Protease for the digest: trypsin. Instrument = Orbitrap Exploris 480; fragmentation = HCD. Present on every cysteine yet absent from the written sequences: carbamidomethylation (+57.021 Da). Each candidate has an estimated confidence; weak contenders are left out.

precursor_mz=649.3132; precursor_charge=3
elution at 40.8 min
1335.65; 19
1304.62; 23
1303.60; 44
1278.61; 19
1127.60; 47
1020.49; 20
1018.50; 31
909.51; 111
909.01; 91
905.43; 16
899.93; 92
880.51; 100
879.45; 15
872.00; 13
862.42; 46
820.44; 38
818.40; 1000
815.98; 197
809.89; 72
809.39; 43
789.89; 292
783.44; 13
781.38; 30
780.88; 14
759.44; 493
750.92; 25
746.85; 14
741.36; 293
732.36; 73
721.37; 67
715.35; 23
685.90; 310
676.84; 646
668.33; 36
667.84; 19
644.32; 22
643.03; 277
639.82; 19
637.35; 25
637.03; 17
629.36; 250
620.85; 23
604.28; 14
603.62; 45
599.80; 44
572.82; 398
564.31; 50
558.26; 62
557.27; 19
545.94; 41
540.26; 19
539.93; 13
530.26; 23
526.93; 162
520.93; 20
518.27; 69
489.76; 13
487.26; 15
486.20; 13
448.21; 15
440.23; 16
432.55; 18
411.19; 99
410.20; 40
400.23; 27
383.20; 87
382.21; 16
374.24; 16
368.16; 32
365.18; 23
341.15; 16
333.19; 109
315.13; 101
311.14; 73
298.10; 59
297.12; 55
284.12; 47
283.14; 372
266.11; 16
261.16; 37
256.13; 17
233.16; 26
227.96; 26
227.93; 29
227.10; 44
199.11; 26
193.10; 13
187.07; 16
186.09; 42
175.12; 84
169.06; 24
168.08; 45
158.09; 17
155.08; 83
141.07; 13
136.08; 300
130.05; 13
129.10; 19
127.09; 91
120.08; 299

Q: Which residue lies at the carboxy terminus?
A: R, that is, arginine.

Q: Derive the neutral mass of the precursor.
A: A neutral mass of 1944.918 Da follows from (m/z − 1.00728) × 3.

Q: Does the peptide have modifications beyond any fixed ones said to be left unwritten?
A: No modification to report.

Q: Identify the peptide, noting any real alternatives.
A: FYGPEGPYGVFAGRDASR
Confidence: very strong

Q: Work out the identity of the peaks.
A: 175.12 [y1 +R] | 333.19 [y3 +AS] | 448.21 [y4 +D] | 879.45 [y8] | 440.23 [y8++] | 489.76 [y9++ +V] | 518.27 [y10++ +G] | 599.80 [y11++ +Y] | 676.84 [y13++ +GP] | 741.36 [y14++ +E] | 789.89 [y15++ +P] | 526.93 [y15+++] | 818.40 [y16++ +G] | 545.94 [y16+++] | 899.93 [y17++ +Y] | 311.14 [b2 +FY] | 368.16 [b3 +G] | 158.09 [y1-NH3] | 715.35 [y7-NH3] | 862.42 [y8-NH3] | 1018.50 [y10-NH3] | 639.82 [y12-NH3++] | 1335.65 [y13-NH3] | 667.84 [y13-H2O++] | 668.33 [y13-NH3++] | 732.36 [y14-H2O++] | 780.88 [y15-H2O++] | 781.38 [y15-NH3++] | 809.39 [y16-H2O++] | 809.89 [y16-NH3++] | 283.14 [a2] | 127.09 [int(GP-CO)] | 155.08 [int(GP)] | 169.06 [int(EG-H2O)] | 187.07 [int(EG)] | 199.11 [int(PE-CO)] | 227.10 [int(PE)] | 266.11 [int(GPE-H2O)] | 284.12 [int(GPE)] | 341.15 [int(GPEG)] | 120.08 [immonium F] | 136.08 [immonium Y]